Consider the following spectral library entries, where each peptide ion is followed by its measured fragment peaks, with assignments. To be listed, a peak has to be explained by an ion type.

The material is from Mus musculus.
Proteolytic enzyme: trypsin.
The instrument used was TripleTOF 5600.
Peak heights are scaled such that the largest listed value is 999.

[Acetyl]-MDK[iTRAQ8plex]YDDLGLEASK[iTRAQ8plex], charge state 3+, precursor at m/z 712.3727
(538.346 999) "y2"|(609.390 976) "y3"|(1114.510 827) "b6"|(451.323 744) "y1"|(721.386 714) "b3"|(1284.602 655) "b8"|(136.074 519) "imm(Y)"|(738.428 512) "y4"
(305.199 342) "y3(2+)"|(146.063 328) "a1"|(999.475 311) "b5"|(826.430 298) "internal DK[iTRAQ8plex]YD"|(174.057 270) "b1"|(693.392 269) "a3"|(1227.596 245) "b7"|(394.124 202) "internal YDD"
(851.513 186) "y5"|(289.089 177) "b2"|(908.553 160) "y6"|(1397.700 146) "b9"|(721.407 143) "y4-NH3"|(720.429 141) "y4-H2O"|(1096.512 131) "b6-H2O"
Estimated probability: 99%